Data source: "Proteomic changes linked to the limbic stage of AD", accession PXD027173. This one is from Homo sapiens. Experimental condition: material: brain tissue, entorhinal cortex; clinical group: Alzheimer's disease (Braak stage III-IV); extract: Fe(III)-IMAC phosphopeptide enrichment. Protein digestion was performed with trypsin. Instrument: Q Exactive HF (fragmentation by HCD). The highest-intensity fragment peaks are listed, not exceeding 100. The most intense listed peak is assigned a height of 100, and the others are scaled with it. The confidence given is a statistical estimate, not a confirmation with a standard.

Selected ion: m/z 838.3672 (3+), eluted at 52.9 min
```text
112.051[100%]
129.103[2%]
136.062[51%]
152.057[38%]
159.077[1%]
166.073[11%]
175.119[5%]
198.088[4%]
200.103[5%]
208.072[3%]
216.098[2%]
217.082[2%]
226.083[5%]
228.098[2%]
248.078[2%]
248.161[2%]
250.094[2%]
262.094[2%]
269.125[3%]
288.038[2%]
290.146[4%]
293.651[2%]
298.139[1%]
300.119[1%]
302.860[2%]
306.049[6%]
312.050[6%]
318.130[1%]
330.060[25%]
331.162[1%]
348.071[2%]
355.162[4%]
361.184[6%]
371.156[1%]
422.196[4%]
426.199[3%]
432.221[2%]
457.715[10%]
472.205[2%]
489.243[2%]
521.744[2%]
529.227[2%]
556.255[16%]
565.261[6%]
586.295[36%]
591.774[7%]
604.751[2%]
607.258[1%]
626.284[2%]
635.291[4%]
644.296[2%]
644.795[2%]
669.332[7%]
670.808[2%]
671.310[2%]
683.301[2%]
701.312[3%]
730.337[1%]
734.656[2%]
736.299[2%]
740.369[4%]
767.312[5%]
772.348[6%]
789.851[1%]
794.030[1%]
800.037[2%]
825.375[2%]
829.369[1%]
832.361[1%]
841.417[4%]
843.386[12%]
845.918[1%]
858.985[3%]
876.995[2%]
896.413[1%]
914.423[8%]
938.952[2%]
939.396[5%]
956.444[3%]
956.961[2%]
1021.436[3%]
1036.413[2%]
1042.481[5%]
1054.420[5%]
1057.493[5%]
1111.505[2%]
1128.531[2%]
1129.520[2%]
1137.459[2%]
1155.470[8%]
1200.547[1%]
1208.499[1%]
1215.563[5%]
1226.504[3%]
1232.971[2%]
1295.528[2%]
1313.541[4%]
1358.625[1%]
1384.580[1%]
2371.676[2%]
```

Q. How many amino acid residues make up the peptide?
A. Number of residues: 26.

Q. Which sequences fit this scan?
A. APEQSSTAAAQSASATDTAT(+79.97)PGAADR, probability 99%

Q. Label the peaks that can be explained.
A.
| m/z | ion |
|---|---|
| 175.119 | y1 |
| 290.146 | y2 |
| 361.184 | y3 |
| 432.221 | y4 |
| 489.243 | y5 |
| 586.295 | y6 |
| 293.651 | y6(2+) |
| 767.312 | y7 |
| 939.396 | y9 |
| 1054.420 | y10 |
| 1155.470 | y11 |
| 1226.504 | y12 |
| 1313.541 | y13 |
| 1384.580 | y14 |
| 298.139 | b3 |
| 426.199 | b4 |
| 701.312 | b7 |
| 772.348 | b8 |
| 843.386 | b9 |
| 914.423 | b10 |
| 1042.481 | b11 |
| 1129.520 | b12 |
| 1200.547 | b13 |
| 1358.625 | b15 |
| 669.332 | y7-H3PO4 |
| 740.369 | y8-H3PO4 |
| 841.417 | y9-H3PO4 |
| 956.444 | y10-H3PO4 |
| 1036.413 | y10-H2O |
| 1057.493 | y11-H3PO4 |
| 1137.459 | y11-H2O |
| 1128.531 | y12-H3PO4 |
| 1208.499 | y12-H2O |
| 604.751 | y12-H2O(2+) |
| 1215.563 | y13-H3PO4 |
| 1295.528 | y13-H2O |
| 683.301 | b7-H2O |
| 825.375 | b9-H2O |
| 896.413 | b10-H2O |
| 1111.505 | b12-H2O |
| 832.361 | parent-H2O(3+) |
| 200.103 | GAA internal |
| 300.119 | TDT-H2O internal |
| 318.130 | TDT internal |
| 331.162 | STAA internal |
| 355.162 | PEQ internal |
| 529.227 | PEQSS internal |

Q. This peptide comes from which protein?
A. Isoform 3 of CaM kinase-like vesicle-associated protein (CAMKV, Q8NCB2-3), residues 328 to 353.

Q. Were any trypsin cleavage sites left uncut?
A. Count: 0.